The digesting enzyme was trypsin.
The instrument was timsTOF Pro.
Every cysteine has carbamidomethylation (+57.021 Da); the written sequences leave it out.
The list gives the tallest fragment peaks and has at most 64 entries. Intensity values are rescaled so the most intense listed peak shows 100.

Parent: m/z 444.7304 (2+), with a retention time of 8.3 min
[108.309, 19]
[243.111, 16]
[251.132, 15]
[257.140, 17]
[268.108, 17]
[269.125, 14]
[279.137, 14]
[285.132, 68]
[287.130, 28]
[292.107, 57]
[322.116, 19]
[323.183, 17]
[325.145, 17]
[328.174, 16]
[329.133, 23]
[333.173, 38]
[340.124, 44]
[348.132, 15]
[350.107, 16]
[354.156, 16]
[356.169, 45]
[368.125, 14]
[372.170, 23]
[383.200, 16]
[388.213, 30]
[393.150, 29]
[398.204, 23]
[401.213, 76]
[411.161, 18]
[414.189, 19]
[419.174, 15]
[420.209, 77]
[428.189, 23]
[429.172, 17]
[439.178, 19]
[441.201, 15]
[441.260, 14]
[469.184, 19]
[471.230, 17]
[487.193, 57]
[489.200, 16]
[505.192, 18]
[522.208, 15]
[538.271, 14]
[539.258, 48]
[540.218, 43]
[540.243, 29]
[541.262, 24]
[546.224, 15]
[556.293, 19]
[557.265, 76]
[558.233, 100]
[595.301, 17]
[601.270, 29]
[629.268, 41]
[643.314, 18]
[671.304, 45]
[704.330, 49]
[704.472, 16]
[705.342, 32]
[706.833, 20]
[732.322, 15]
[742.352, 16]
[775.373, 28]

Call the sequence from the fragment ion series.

Precursor m/z = 444.7304, charge = 2+, neutral mass = 887.446 Da.

y series, reading in from the C-terminus, initial value water plus a proton (19.018):
y? 333.173: +314.155 = a gap (could be K + W, or Q + W, in either order)
y? 420.209: +87.036 = S
y? 557.265: +137.056 = H
y? 704.330: +147.065 = F
y? 775.373: +71.043 = A
Taking the last y ion from MH+ leaves 113.08 = L/I

For the b series, read from the N-terminus and start from a proton (1.007):
b? 556.293: +555.286 = an open gap
b? 671.304: +115.011 = D
b? 742.352: +71.048 = A
Taking water and the last b ion from MH+ leaves 128.09 = K

The match is the peptide LAFHSDAK. Its calculated mass is 887.450 Da. Note that the steps do not separate L from I.

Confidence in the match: confident
Interpreted peaks: y3 at 333.173; y4 at 420.209; y5 at 557.265; y5^2 at 279.137; y6 at 704.330; y7 at 775.373; b5 at 556.293; b6 at 671.304; b7 at 742.352; y5-H2O at 539.258; y5-NH3 at 540.243; b5-H2O at 538.271; int. HSD-H2O at 322.116; int. HSD at 340.124; int. AFH at 356.169; int. HSDA at 411.161; int. FHSD at 487.193